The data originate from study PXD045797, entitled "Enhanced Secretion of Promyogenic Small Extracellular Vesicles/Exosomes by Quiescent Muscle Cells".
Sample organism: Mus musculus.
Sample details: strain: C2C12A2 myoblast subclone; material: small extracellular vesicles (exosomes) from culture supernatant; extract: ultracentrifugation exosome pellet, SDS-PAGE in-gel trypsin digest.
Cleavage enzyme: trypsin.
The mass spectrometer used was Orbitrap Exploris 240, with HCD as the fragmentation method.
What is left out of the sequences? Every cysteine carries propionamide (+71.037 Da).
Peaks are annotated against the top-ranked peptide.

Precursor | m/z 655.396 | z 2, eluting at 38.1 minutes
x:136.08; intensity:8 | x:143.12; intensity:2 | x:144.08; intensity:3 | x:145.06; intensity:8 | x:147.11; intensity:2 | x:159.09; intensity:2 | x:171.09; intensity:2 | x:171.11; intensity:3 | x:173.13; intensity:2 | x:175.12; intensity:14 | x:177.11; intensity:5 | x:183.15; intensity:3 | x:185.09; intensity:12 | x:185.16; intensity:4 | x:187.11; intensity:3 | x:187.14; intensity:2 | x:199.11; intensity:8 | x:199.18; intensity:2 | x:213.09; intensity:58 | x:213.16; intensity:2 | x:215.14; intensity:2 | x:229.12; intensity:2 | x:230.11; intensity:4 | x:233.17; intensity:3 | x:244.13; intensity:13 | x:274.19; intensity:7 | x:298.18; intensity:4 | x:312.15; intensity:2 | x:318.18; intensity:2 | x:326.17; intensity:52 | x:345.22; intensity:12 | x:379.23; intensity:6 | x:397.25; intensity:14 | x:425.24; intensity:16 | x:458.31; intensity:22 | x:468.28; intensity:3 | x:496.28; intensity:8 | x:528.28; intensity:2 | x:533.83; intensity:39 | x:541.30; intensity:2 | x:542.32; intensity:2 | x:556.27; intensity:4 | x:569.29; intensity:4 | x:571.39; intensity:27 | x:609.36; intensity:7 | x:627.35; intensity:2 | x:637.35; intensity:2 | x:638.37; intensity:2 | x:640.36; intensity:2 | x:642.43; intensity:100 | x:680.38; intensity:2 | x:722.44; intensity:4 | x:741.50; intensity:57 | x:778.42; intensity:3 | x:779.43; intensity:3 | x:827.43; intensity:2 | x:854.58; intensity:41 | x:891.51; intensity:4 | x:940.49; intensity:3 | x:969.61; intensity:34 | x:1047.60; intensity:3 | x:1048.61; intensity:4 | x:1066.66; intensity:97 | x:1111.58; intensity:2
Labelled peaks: 175.12: y1 +R | 274.19: y2 +V | 345.22: y3 +A | 458.31: y4 +L | 571.39: y5 +L | 642.43: y6 +A | 741.50: y7 +V | 854.58: y8 +L | 969.61: y9 +D | 1066.66: y10 +P | 533.83: y10++ | 145.06: b2 +SG | 244.13: b3 +V | 569.29: b6 +PDL | 541.30: a6 | 143.12: VA-CO internal | 171.11: VA internal | 185.09: PD-CO internal | 185.16: LV-CO internal | 213.09: PD internal | 213.16: LV internal | 229.12: DL internal | 312.15: VPD internal | 326.17: PDL internal | 425.24: VPDL internal | 496.28: PDLVA internal | 609.36: PDLVAL internal
Call: SGVPDLVALLAVR (confidence 99%)
Modifications: none | Elemental formula: C59H104N16O17 | Calculated mass: 1308.7765 Da | Cleavages seen: 11 of 12 | From protein: PNMA family member 8B (Pnma8b, G3X9N3)